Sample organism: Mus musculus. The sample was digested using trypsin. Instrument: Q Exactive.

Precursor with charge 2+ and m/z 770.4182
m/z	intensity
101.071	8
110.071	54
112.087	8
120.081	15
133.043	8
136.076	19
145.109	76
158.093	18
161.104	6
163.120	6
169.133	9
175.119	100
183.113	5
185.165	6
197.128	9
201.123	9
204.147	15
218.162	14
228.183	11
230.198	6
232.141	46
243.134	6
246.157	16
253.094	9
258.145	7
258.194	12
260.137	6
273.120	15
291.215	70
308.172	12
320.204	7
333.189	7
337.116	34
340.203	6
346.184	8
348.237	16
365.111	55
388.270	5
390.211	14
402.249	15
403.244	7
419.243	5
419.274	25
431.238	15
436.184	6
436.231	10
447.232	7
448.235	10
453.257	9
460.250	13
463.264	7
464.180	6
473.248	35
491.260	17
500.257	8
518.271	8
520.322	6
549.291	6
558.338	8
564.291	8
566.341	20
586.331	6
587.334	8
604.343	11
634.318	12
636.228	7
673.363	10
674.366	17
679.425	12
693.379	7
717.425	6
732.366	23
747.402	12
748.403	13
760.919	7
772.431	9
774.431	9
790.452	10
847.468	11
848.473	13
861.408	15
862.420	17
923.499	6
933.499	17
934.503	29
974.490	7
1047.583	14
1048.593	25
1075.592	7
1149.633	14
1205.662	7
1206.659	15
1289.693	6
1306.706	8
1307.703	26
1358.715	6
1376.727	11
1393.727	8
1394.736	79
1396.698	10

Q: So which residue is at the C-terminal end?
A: K (lysine).

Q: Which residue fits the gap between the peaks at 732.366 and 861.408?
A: The distance between the peaks is 129.042, which fits the residue mass of glutamate (E), 129.043.

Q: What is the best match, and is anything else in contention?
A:
1) [iTRAQ4plex]-TGQSVDELFQK[iTRAQ4plex] | confident, 99%

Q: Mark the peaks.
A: 291.215 -> y_1 | 419.274 -> y_2 | 566.341 -> y_3 | 679.425 -> y_4 | 923.499 -> y_6 | 246.157 -> b_1 | 431.238 -> b_3 | 518.271 -> b_4 | 732.366 -> b_6 | 861.408 -> b_7 | 974.490 -> b_8 | 402.249 -> y_2-NH3 | 790.452 -> y_5-H2O | 500.257 -> b_4-H2O | 218.162 -> a_1 | 403.244 -> a_3 | 101.071 -> imm Q | 120.081 -> imm F | 145.109 -> whole tag